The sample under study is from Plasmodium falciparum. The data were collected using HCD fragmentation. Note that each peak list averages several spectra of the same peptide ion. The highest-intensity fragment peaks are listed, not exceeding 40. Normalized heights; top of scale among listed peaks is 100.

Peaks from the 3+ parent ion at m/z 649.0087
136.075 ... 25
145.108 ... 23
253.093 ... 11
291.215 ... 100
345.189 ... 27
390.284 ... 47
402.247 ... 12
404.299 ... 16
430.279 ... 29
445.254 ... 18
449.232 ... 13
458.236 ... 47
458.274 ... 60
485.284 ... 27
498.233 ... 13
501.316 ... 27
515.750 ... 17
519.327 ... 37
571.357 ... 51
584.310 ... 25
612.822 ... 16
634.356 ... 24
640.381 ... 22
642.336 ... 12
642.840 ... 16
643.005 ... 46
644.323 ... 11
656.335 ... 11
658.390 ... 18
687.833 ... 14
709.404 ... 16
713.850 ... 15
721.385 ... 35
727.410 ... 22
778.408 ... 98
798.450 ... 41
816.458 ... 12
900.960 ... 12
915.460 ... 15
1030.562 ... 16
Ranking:
1. (itraq4)-EALLSSAVDHGSDEVK(itraq4): 99%
Modifications: an iTRAQ 4-plex tag on the N-terminus and an iTRAQ 4-plex tag on K16 | Elemental formula: C77[13C]6H137N21[15N]2O30 | Matched intensity: 85% | Residues whose order the peaks leave open: E1-A2, S6-A7
Matched peaks:
* 145.108 = tag ion
* 253.093 = DH internal
* 291.215 = y1
* 345.189 = b2
* 390.284 = y2
* 430.279 = a3
* 449.232 = y7-18^2
* 458.236 = y7^2
* 458.274 = b3
* 501.316 = y3-18
* 515.750 = y8^2
* 519.327 = y3
* 571.357 = b4
* 584.310 = b10^2
* 612.822 = b11^2
* 634.356 = y4
* 640.381 = b5-18
* 643.005 = precursor-18^3
* 644.323 = y11^2
* 656.335 = b12^2
* 658.390 = b5
* 687.833 = y12^2
* 713.850 = b13^2
* 721.385 = y5
* 727.410 = b6-18
* 778.408 = y6
* 798.450 = b7-18
* 816.458 = b7
* 915.460 = y7
* 1030.562 = b9